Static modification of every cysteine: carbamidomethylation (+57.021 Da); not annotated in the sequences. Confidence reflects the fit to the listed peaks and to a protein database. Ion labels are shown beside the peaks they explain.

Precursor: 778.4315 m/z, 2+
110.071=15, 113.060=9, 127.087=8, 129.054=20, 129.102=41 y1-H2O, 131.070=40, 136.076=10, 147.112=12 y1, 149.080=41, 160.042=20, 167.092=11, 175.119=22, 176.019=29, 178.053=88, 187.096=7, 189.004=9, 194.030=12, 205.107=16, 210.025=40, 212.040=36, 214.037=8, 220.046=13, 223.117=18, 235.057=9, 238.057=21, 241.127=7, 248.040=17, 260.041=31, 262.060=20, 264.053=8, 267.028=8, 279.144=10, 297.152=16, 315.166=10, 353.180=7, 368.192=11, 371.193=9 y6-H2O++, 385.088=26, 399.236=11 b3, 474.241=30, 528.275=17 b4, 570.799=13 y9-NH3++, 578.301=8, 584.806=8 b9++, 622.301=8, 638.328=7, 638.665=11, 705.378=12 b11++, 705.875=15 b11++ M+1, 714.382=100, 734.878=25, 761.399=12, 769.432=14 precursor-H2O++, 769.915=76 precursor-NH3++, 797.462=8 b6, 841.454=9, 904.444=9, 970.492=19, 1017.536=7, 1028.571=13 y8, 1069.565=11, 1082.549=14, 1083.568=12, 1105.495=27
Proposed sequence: RLEELRNQELQK (90%)
Theoretical neutral mass: 1554.8478 Da; Matched intensity: 20%; Bond coverage: 5 of 11; Species: Mus musculus; Observed mass: 1554.848 Da; Order not fixed by the main ion series: R1-E3, L5-R6, N7-E9, L10-Q11

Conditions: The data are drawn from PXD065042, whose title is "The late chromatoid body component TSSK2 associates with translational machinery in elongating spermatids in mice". This sample is of Mus musculus origin. Experimental condition: strain: C57BL/6; material: testis lysate; treatment: anti-TSSK2 immunoprecipitation; extract: co-immunoprecipitation on Protein G beads. Digestion of the proteins employed trypsin. Instrument and fragmentation method: Q Exactive HF, HCD.